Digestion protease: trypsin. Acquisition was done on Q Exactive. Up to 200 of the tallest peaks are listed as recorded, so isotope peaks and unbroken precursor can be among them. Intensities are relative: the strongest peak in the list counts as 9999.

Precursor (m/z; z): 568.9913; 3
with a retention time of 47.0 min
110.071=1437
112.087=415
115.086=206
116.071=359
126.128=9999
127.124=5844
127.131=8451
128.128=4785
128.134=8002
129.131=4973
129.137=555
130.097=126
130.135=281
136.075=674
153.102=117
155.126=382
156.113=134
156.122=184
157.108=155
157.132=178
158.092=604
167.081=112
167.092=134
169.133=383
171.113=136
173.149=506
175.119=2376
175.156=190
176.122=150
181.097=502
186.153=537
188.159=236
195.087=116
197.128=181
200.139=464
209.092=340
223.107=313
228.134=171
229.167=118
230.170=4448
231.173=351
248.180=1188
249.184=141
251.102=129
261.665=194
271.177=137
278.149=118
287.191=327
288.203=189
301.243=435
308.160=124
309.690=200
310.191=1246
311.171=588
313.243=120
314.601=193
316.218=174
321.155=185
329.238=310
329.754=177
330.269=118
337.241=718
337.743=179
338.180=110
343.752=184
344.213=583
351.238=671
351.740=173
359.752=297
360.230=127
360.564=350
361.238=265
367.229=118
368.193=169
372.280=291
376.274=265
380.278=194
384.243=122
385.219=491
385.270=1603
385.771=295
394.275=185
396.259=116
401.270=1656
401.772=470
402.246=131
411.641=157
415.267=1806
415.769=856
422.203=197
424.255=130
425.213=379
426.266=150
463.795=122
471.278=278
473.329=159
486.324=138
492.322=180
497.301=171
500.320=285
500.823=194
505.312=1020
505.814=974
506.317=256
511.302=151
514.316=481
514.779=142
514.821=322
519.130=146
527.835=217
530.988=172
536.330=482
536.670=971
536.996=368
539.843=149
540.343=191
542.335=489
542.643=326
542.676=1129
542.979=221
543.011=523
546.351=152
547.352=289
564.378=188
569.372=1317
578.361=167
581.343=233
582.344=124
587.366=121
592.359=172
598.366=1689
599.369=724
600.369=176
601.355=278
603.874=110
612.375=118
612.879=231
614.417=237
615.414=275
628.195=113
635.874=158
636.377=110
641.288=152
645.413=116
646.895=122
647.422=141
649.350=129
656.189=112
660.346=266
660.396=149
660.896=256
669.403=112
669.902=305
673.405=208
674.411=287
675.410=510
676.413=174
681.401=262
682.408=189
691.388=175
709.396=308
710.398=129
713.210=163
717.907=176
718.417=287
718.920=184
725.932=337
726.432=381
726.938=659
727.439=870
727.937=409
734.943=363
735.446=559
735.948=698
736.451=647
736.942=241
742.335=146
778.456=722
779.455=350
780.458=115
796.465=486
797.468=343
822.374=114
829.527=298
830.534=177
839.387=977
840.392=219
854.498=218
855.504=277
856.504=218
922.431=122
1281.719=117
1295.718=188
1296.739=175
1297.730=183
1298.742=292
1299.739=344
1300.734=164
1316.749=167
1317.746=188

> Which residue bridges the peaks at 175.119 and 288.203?
The interval measures 113.084 and matches leucine or isoleucine (L/I), residue mass 113.084.

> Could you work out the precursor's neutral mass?
Subtract 1.00728 from the m/z and multiply the result by 3: 1703.952 Da.

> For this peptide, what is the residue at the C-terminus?
Arginine (R).

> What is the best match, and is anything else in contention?
[+229.1629]-NK[+229.1629]QPT[+79.9663]PVNIR
Match confidence: 99%
Not ruled out: none

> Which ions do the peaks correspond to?
| m/z | ion |
|---|---|
| 126.128 | reporter ion |
| 127.131 | reporter ion |
| 128.134 | reporter ion |
| 127.124 | reporter ion |
| 129.131 | reporter ion |
| 128.128 | reporter ion |
| 230.170 | intact tag |
| 175.119 | y1 |
| 415.267 | b3^2+ |
| 598.366 | y5 |
| 505.312 | b5-98^2+ |
| 505.814 | b5-98^2+ isotope |
| 415.769 | b3^2+ isotope |
| 599.369 | y5 isotope |
| 778.456 | y7-98 |
| 351.238 | b2^2+ |
| 158.092 | y1-17 |
| 311.171 | internal-PVN |
| 344.213 | b1 |
| 129.137 | reporter ion |
| 385.219 | y3-17 |
| 536.330 | p-98^3+ |
| 112.087 | imm R-17 |
| 231.173 | intact tag isotope |
| 779.455 | y7-98 isotope |
| 829.527 | b3 |
| 130.135 | reporter ion |
| 681.401 | y6-98 |
| 506.317 | b5-98^2+ 2nd isotope |
| 581.343 | y5-17 |
| 288.203 | y2 |
| 682.408 | y6-98 isotope |
| 830.534 | b3 isotope |
| 600.369 | y5 2nd isotope |
| 316.218 | a1 |
| 351.740 | b2^2+ isotope |
| 157.108 | y1-18 |
| 176.122 | y1 isotope |
| 660.396 | b8-98^2+ |
| 271.177 | y2-17 |
| 402.246 | y3 |
| 424.255 | internal-PVNI |
| 582.344 | y5-17 isotope |
| 463.795 | b4^2+ |
| 780.458 | y7-98 2nd isotope |

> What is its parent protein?
Chromatin target of PRMT1 protein (CHTOP, Q9Y3Y2), residues 29 to 38.